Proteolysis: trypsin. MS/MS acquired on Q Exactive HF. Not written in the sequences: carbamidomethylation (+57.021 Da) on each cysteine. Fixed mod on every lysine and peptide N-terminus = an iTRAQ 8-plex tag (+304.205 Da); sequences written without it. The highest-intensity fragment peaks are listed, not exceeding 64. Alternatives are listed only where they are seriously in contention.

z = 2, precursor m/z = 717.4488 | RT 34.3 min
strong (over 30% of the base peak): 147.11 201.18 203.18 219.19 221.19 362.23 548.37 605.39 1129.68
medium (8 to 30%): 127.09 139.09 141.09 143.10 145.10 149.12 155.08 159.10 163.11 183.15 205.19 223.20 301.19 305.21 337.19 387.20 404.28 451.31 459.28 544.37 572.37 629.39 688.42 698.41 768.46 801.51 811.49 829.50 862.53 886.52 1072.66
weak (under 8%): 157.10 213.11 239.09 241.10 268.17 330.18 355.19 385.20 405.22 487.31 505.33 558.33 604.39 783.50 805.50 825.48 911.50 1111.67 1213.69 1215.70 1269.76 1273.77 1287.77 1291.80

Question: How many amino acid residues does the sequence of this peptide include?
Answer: 9 residues.

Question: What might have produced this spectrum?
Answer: GPIGSIGPK
Match probability: 99%

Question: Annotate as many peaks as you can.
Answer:
  451.31 y1
  548.37 y2
  605.39 y3
  805.50 y5
  862.53 y6
  1072.66 y8
  362.23 b1
  459.28 b2
  572.37 b3
  629.39 b4
  829.50 b6
  886.52 b7
  698.41 b5-H2O
  811.49 b6-H2O
  544.37 a3
  801.51 a6
  355.19 int PIGS

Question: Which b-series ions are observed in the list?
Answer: b1, b2, b3, b4, b6 and b7.

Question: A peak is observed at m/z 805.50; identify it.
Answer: m/z: 805.50 | Ion: y5 | Description: the last 5 residues (SIGPK), charge 1+

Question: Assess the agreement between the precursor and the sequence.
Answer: Calculation gives m/z 717.4504, hence an error of -2.3 ppm.

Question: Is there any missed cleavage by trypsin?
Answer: Zero.